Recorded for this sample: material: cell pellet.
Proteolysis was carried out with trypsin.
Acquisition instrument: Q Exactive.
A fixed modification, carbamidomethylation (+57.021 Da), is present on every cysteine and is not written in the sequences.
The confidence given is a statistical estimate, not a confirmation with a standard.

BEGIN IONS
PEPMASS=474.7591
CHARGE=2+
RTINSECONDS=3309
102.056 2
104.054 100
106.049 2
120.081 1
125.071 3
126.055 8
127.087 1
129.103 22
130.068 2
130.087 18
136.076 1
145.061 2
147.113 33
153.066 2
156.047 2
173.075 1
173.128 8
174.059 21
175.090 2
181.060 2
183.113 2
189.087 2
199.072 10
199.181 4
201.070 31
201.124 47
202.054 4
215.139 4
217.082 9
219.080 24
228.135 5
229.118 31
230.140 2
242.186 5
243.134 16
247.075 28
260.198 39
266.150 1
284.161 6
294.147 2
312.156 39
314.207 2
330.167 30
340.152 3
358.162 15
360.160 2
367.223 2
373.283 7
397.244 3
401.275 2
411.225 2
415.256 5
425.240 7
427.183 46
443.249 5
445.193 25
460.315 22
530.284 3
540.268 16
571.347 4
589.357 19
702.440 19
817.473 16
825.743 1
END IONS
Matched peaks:
147.113	y(1)
260.198	y(2)
373.283	y(3)
460.315	y(4)
589.357	y(5)
702.440	y(6)
817.473	y(7)
247.075	b(2)
360.160	b(3)
129.103	y(1)-H2O
130.087	y(1)-NH3
242.186	y(2)-H2O
571.347	y(5)-H2O
219.080	a(2)
173.128	int. SI-CO
183.113	int. SI-H2O
189.087	int. ES-CO
199.072	int. ES-H2O
201.124	int. SI
215.139	int. IE-CO
217.082	int. ES
229.118	int. DI
243.134	int. IE
312.156	int. IES-H2O
314.207	int. SII
330.167	int. IES
340.152	int. DIE-H2O
358.162	int. DIE
443.249	int. IESI
445.193	int. DIES
102.056	imm. E
104.054	imm. M
Best candidate: MDIESIIK
Confidence in the match: secure
Alternatives: none
PTMs: none | Precursor mass error: +4.1 ppm | Explained intensity: 76% | Cleavages seen: 7 of 7 | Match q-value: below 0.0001 | Source protein: phenylalanine--tRNA ligase (pheS, A0A0B7GVG9) | Measured neutral mass: 947.504 Da | Residues the ladder does not order: none